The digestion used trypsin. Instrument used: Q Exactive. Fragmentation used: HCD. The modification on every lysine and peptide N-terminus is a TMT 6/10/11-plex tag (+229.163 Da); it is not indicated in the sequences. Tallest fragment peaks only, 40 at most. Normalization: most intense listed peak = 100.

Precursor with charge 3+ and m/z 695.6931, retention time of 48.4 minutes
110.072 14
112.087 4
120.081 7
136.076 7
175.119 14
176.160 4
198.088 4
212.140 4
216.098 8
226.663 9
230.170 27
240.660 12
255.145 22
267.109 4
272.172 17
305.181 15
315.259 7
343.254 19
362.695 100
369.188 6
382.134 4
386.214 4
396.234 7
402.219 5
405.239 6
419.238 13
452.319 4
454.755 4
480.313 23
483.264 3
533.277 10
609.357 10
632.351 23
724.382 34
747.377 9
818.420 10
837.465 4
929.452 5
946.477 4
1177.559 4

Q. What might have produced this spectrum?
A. LHEDLAGSSQADVFNPR - 0.99

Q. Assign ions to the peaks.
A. {"110.072": "imm H", "112.087": "imm R-NH3", "120.081": "imm F", "175.119": "y1", "198.088": "int(SQ-H2O)", "216.098": "int(SQ)", "230.170": "cleaved tag", "240.660": "b2^2+", "255.145": "y2-NH3", "267.109": "int(HE)", "272.172": "y2", "305.181": "b3^2+", "315.259": "a1", "343.254": "b1", "362.695": "b4^2+", "369.188": "y3-NH3", "382.134": "int(HED)", "386.214": "y3", "419.238": "b5^2+", "452.319": "a2", "454.755": "b6^2+", "480.313": "b2", "483.264": "b7^2+", "533.277": "y4", "609.357": "b3", "632.351": "y5", "724.382": "b4", "747.377": "y6", "818.420": "y7", "837.465": "b5", "929.452": "y8-NH3", "946.477": "y8", "1177.559": "y11"}

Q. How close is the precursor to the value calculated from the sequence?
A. Referenced to the computed m/z of 695.6903, the error is +4.1 ppm.

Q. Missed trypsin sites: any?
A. None present.

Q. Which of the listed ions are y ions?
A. y1, y2, y3, y4, y5, y6, y7, y8 and y11.

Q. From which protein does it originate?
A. Cupin type-1 domain-containing protein (KIW84_032049, A0A9D4XTC5, Pisum sativum), residues 389 to 405 (not unique: other genes encoding it, 1).